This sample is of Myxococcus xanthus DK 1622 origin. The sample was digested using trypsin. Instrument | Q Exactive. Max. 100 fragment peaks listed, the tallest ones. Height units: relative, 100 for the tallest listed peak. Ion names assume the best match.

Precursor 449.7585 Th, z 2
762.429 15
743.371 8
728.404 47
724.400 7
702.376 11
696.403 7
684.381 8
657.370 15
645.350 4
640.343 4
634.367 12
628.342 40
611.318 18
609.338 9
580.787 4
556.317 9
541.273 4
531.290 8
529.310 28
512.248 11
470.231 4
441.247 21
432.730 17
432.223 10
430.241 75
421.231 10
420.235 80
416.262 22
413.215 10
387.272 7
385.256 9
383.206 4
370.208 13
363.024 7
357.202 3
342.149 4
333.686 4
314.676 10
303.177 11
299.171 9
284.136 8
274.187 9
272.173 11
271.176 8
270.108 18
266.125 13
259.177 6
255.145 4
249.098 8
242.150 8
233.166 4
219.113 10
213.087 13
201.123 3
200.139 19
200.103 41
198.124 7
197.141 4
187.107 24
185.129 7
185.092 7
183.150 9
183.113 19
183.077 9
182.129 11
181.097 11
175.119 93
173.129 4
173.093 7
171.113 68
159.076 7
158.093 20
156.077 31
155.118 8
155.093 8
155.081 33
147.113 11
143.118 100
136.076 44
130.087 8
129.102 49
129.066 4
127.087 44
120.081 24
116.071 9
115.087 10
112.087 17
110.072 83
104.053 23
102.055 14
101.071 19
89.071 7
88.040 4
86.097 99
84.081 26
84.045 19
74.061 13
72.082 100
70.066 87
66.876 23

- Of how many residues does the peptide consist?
  Peptide length = 9 residues.

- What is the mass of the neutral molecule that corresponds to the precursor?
  Mass (neutral) 897.502 Da, computed as (m/z − 1.00728) × 2.

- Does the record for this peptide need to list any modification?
  No modification to report.

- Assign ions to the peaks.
  175.119 is y1, 430.241 is y4, 529.310 is y5, 657.370 is y6, 728.404 is y7, 171.113 is b2, 242.150 is b3, 370.208 is b4, 724.400 is b8, 158.093 is y1-NH3, 413.215 is y4-NH3, 640.343 is y6-NH3, 143.118 is a2, 696.403 is a8, 441.247 is precursor-NH3++, 299.171 is int(VAQ), 70.066 is immonium P, 72.082 is immonium V, 74.061 is immonium T, 84.045 is immonium Q-NH3, 101.071 is immonium Q, 112.087 is immonium R-NH3

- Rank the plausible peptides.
  AVAQVPGTR - 99%

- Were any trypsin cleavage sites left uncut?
  No site was missed.

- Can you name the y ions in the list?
  y1, y4, y5, y6 and y7.